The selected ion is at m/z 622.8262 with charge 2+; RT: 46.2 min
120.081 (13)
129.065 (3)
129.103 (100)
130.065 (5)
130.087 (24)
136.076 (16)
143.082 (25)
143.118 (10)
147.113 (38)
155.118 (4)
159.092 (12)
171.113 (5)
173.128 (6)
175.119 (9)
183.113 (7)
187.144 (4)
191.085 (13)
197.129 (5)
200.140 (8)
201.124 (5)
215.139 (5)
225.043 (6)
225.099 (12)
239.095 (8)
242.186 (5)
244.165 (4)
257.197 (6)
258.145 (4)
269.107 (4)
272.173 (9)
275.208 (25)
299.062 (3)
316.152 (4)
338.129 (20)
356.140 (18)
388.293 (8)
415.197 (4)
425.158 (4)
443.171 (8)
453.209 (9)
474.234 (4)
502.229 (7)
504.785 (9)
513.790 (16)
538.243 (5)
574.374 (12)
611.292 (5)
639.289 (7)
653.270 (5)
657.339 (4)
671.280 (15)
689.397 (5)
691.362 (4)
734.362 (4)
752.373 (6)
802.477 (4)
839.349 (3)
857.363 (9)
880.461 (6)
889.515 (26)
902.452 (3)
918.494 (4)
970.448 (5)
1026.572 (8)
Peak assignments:
147.113 → y1
275.208 → y2
388.293 → y3
574.374 → y4
689.397 → y5
802.477 → y6
889.515 → y7
1026.572 → y8
513.790 → y8²⁺
356.140 → b3
443.171 → b4
671.280 → b6
857.363 → b7
970.448 → b8
129.103 → y1-H2O
130.087 → y1-NH3
257.197 → y2-H2O
504.785 → y8-H2O²⁺
338.129 → b3-H2O
425.158 → b4-H2O
538.243 → b5-H2O
653.270 → b6-H2O
839.349 → b7-H2O
191.085 → a2
173.128 → internal-SL-CO
183.113 → internal-SL-H2O
201.124 → internal-SL
225.099 → internal-HS
242.186 → internal-LK
269.107 → internal-MH
316.152 → internal-SLD
415.197 → internal-LDW
453.209 → internal-HSLD
502.229 → internal-SLDW
159.092 → W immonium
Possible sequences: {"SMHSLDWLKK": 0.80, "SMHSLDWIKK": 0.20}
I/L variants: identical fragment masses.

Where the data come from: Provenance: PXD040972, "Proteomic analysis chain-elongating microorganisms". A chain-elongating enrichment culture dominated by Clostridium kluyveri was grown in batch bioreactors with ethanol as the only substrate (or with added acetate or butyrate) to test whether the catabolic stoichiometry shifts, for example to direct ethanol-to-hexanoate conversion. Whole-cell shotgun proteomics compared biomass from the inoculum with samples taken at the start of later metabolic phases of the ethanol-only batch, each injected in technical replicate. The sample: organism: Clostridium kluyveri-dominated enrichment culture; material: cell pellet; medium: mineral medium. Digestion was done with trypsin. Instrument: Q Exactive; fragmentation: HCD.